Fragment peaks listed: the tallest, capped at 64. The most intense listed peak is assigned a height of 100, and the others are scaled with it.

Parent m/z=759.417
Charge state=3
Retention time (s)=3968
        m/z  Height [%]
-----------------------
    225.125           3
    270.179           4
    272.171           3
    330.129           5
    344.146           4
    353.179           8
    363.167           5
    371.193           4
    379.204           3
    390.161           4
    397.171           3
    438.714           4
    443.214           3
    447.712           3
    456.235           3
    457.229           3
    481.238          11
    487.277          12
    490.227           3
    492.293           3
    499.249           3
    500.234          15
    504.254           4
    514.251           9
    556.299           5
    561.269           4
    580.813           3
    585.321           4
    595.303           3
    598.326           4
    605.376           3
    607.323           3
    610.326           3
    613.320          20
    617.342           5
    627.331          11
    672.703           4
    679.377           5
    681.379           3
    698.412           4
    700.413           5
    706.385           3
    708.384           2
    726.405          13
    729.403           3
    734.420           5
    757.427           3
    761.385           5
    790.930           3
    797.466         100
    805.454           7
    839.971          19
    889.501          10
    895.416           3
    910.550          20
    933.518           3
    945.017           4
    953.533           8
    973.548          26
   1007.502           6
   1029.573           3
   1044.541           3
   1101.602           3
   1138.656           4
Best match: ELQQVVLDHLQPAAEIIGFR
Match confidence: 99%
PTMs: none | Molecular formula: C103H166N28O30 | Calculated mass: 2275.2325 Da | Neutral mass: 2275.229 Da | Stretches of unproven order: E1-Q3, V6-L10, P12-A13, G18-R20
Assignments: 973.548 is y9; 839.971 is y15(2+); 487.277 is y9(2+); 481.238 is b4-H2O; 889.501 is y16(2+); 953.533 is y17(2+); 353.179 is b3-H2O; 805.454 is y7; 734.420 is y6; 679.377 is b6-H2O; 598.326 is b5; 945.017 is y17-NH3(2+); 371.193 is b3; 499.249 is b4; 605.376 is y5; 492.293 is y4; 225.125 is b2-H2O; 1101.602 is y10; 1044.541 is b9-H2O; 379.204 is y3

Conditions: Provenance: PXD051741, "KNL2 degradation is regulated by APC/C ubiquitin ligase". The sample was obtained from Arabidopsis thaliana. Cleaved with trypsin. What were the spectra measured on? maXis.